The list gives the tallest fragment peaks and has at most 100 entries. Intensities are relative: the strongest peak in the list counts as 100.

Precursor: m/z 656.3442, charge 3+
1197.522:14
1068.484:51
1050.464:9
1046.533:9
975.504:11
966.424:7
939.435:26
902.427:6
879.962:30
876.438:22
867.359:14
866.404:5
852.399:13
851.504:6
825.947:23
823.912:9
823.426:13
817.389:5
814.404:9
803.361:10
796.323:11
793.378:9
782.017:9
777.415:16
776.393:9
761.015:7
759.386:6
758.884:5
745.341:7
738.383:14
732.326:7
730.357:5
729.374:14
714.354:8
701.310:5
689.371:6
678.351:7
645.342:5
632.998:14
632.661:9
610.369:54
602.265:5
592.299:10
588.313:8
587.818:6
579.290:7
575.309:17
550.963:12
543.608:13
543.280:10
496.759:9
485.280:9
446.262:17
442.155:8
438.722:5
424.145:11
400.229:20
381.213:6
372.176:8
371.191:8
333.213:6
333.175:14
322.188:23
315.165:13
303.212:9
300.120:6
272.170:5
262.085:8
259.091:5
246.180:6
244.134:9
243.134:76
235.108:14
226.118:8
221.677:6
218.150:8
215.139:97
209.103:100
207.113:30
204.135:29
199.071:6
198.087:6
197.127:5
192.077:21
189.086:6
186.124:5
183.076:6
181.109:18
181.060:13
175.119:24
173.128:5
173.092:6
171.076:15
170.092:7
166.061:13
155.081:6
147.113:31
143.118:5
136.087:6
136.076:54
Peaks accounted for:
y1	147.113
a2	181.109
b2	209.103
b4^2+	226.118
y2	246.180
internal DKA	315.165
b3	322.188
y3	333.213
internal LEQ	371.191
y7^2+	438.722
b9^2+	496.759
b5	579.290
y10^2+	587.818
y16^3+	632.661
y16^3+ 13C	632.998
y11^2+	645.342
b6	678.351
y6	729.374
b7	793.378
y14-H2O^2+	814.404
y14^2+	823.426
y7	876.438
y15^2+	879.962
y8	975.504
y9	1046.533
Top hit: AHLEQVDKAVFHMQSVK
Match confidence: 99%
Runners-up: nothing close
Formula: C87H139N25O25S | Mass error: +0.7 ppm | Cleavages seen: 14 of 16 | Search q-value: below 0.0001 | Source protein: RING finger protein unkempt homolog (UNK, Q9C0B0) | Residues: 752-768 | Protein's organism: Homo sapiens | Order not fixed by the main ion series: H12-Q14
Probable co-eluting peptide: EADGSLQPLPQR (2+), giving y1 175.119, y3 400.229, y5 610.369, b7 701.310, y7 851.504

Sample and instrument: The analysed material came from Homo sapiens. Peptides were generated by digestion with trypsin. The mass spectrometer used was Q Exactive HF-X, with HCD as the fragmentation method.